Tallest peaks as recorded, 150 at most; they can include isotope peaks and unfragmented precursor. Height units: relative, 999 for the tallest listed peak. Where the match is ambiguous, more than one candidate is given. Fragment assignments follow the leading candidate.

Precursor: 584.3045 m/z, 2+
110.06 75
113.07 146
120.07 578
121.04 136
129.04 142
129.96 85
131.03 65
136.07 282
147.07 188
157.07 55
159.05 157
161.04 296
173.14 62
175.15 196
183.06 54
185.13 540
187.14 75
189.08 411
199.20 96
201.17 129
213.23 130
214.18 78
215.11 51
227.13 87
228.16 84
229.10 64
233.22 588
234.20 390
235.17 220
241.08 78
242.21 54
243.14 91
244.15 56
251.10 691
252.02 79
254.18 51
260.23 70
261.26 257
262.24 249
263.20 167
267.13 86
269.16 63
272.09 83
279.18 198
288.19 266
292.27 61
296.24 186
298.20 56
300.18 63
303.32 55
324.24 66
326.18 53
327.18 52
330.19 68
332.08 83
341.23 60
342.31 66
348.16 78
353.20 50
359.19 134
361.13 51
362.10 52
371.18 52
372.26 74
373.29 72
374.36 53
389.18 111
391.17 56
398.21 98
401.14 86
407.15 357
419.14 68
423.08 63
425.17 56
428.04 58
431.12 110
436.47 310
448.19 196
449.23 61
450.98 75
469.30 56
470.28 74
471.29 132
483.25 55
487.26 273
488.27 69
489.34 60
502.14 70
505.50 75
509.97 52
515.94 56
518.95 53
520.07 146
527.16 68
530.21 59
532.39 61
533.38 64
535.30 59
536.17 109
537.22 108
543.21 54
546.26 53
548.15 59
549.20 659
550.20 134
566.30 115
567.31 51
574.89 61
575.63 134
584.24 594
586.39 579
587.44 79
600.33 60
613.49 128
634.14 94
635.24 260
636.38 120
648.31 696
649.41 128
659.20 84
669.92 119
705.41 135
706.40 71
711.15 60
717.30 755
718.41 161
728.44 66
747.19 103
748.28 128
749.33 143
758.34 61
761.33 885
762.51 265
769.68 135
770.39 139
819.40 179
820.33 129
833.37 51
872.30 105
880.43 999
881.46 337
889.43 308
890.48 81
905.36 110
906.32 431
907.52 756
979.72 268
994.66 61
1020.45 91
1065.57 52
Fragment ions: 175.15 y1 +R, 487.26 y4 +QAL, 586.39 y5 +V, 717.30 y6 +M, 189.08 b2 +GM, 341.23 y3-18, 469.30 y4-18, 470.28 y4-17, 161.04 a2, 260.23 a3, 288.19 b3 or y2, 359.19 y3 or y6^2+, 880.43 y7 or b8, 136.07 Y immonium, 488.27 y4 13C, 587.44 y5 13C, 718.41 y6 13C
Ranked matches:
#1 GMVYMVQALR - 0.99
Share of listed intensity explained: 20% | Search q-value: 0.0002 | Protein match: Glucose-fructose oxidoreductase domain-containing protein 2 (GFOD2, Q3B7J2)

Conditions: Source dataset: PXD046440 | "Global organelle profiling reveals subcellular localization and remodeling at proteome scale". Species in the dataset: Homo sapiens and Human coronavirus OC43. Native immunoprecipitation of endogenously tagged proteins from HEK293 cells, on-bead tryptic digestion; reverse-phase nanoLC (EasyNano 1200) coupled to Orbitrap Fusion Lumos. The sample: strain: HEK293; material: cells. Peptides were produced with trypsin as the protease. MS/MS on Orbitrap Fusion Lumos, fragmentation by HCD. Fragment m/z values are accurate only to about 0.5.